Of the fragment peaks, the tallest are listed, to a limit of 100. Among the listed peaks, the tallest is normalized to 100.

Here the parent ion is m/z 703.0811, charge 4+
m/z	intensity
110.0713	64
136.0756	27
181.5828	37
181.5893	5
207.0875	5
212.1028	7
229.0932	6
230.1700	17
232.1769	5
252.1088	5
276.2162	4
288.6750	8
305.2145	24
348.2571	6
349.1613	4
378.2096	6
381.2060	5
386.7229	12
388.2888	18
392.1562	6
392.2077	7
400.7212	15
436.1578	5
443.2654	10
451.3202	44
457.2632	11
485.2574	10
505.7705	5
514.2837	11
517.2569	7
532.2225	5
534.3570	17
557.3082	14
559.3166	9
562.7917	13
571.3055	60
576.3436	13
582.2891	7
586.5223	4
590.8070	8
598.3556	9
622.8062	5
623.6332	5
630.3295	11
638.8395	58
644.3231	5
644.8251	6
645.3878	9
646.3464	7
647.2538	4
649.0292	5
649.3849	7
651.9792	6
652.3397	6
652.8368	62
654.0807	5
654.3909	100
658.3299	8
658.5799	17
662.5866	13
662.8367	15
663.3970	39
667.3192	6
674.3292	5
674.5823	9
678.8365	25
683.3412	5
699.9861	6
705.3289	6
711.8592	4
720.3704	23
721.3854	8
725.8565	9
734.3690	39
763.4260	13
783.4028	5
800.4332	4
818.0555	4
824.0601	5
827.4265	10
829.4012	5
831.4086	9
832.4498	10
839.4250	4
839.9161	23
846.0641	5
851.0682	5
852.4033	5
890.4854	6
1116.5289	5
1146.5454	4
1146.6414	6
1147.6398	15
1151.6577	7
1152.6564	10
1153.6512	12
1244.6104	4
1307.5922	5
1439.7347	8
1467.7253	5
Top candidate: (+304.21)-RDSHLNNYYPNHS(+79.97)NDM(+15.99)K(+304.21)
P(correct): 99%
Elemental formula: C104[13C]14H180N31[15N]4O40PS
Calculated monoisotopic mass: 2808.2936 Da
Precursor error: +0.6 ppm
Cleavages seen: 11 of 16
Protein match: Uncharacterized protein (PF3D7_0723400, Q8IBL9)
Residues: 274-290
Species: Plasmodium falciparum
Observed mass: 2808.295 Da
Order not fixed by the main ion series: R1-D2, S3-H4, P10-N11, H12-S13, N14-D15
Identified fragments:
| m/z | ion |
|---|---|
| 451.32 | y1 |
| 598.36 | y2 |
| 827.43 | y4 |
| 576.34 | b2 |
| 288.68 | b2++ |
| 800.43 | b4 |
| 400.72 | b4++ |
| 457.26 | b5++ |
| 514.28 | b6++ |
| 571.31 | b7++ |
| 381.21 | b7+++ |
| 652.84 | b8++ |
| 1467.73 | b9 |
| 734.37 | b9++ |
| 839.92 | b11++ |
| 534.36 | y2-CH4SO |
| 649.38 | y3-CH4SO |
| 763.43 | y4-CH4SO |
| 517.26 | y6-H3PO4++ |
| 1244.61 | y8-H3PO4 |
| 622.81 | y8-H3PO4++ |
| 559.32 | b2-NH3 |
| 646.35 | b3-NH3 |
| 783.40 | b4-NH3 |
| 392.21 | b4-NH3++ |
| 505.77 | b6-NH3++ |
| 562.79 | b7-NH3++ |
| 644.32 | b8-NH3++ |
| 725.86 | b9-NH3++ |
| 831.41 | b11-NH3++ |
| 1439.73 | a9 |
| 349.16 | int(PNH) |
| 392.16 | int(NNY) |
| 110.07 | imm. H |
| 136.08 | imm. Y |
| 305.21 | tag ion |
| 644.83 | b8-NH3++ M+1 |

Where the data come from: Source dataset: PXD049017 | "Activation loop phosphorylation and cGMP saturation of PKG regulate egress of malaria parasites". The sample originates from Plasmodium falciparum 3D7. Sample conditions: strain: 3D7; material: schizonts; treatment: compound 2 for 2 h then washout for 15 min; extract: phosphopeptides (SMOAC TiO2 and Fe-NTA), high pH reversed-phase fraction; tmt mix: PKG-GFP control, pkg T695A and pkg T695E lines (rapamycin treated), 3 biological x 2 technical replicates; fraction: 4. Protease for the digest: trypsin. The spectra come from Orbitrap Eclipse, and fragmentation was by HCD.